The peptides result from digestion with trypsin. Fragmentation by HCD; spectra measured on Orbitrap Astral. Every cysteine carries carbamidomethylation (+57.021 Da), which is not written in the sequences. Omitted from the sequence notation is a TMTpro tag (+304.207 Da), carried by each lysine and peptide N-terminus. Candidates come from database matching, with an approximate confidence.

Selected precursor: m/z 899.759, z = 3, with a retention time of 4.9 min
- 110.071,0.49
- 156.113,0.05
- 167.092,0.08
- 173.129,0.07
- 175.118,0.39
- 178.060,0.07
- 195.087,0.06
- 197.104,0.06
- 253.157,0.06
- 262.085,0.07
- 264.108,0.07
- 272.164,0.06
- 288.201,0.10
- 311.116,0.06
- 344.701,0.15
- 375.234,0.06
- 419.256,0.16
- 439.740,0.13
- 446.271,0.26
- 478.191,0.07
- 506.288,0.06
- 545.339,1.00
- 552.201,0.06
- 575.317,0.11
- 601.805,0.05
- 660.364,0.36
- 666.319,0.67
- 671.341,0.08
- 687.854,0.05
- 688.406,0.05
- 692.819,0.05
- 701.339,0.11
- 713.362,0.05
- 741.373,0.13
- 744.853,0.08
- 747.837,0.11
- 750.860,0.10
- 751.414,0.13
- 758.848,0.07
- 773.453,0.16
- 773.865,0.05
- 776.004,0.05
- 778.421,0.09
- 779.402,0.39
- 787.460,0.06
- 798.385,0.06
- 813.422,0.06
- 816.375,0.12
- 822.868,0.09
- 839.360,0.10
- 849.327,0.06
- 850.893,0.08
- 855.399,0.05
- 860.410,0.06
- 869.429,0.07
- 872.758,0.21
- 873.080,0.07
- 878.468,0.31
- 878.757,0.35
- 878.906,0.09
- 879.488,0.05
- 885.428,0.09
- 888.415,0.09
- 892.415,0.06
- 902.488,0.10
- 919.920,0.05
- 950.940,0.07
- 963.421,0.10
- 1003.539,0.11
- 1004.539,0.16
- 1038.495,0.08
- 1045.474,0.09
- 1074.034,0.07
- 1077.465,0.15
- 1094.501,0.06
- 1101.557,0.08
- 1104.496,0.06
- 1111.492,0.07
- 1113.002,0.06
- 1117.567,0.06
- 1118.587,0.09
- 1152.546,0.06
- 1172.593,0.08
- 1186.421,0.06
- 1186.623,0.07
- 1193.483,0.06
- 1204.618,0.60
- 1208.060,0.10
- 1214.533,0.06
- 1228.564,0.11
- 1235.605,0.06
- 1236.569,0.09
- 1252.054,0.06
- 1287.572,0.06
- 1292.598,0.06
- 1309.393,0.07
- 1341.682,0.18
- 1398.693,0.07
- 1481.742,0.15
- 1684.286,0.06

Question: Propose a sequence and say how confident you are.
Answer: NSCIVCNM[+15.9949]GHSNTEIDVASLR [almost certain, 99%]

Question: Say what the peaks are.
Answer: 110.071 H immonium; 167.092 int GH-CO; 175.118 y1; 195.087 int GH; 262.085 int NM[+15.9949]; 288.201 y2; 375.234 y3; 419.256 b1; 446.271 y4; 506.288 b2; 545.339 y5; 660.364 y6; 666.319 b3; 671.341 y12 2+; 773.453 y7; 779.402 b4; 839.360 b12-NH3 2+; 878.468 b5; 902.488 y8; 950.940 y17-H2O 2+; 1003.539 y9; 1038.495 b6; 1152.546 b7; 1204.618 y11; 1292.598 b9-CH4SO; 1341.682 y12; 1398.693 y13